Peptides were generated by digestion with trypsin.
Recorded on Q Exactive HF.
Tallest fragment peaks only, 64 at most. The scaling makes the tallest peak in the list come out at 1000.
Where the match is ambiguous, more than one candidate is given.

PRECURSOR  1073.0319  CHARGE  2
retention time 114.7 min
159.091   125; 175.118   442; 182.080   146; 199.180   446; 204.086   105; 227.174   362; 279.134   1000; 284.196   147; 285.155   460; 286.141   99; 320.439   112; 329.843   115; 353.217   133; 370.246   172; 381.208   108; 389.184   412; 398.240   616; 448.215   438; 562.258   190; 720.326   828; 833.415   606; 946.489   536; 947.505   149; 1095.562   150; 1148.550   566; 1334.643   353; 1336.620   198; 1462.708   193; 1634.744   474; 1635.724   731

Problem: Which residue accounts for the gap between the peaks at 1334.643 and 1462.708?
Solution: Difference 128.065, in line with glutamine (Q) (residue mass 128.059).

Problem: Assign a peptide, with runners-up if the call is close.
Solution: IIGNIGDQWSDLLGTNTGDR
Confidence: secure

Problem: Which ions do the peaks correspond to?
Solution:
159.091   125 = immonium W; 175.118   442 = y1; 182.080   146 = unassigned; 199.180   446 = a2; 204.086   105 = unassigned; 227.174   362 = b2; 279.134   1000 = unassigned; 284.196   147 = b3; 285.155   460 = int(IGN); 286.141   99 = int(IGD); 320.439   112 = unassigned; 329.843   115 = unassigned; 353.217   133 = unassigned; 370.246   172 = a4; 381.208   108 = b4-NH3; 389.184   412 = unassigned; 398.240   616 = b4; 448.215   438 = y4; 562.258   190 = y5; 720.326   828 = y7; 833.415   606 = y8; 946.489   536 = y9; 947.505   149 = unassigned; 1095.562   150 = unassigned; 1148.550   566 = y11; 1334.643   353 = y12; 1336.620   198 = unassigned; 1462.708   193 = y13; 1634.744   474 = y15; 1635.724   731 = unassigned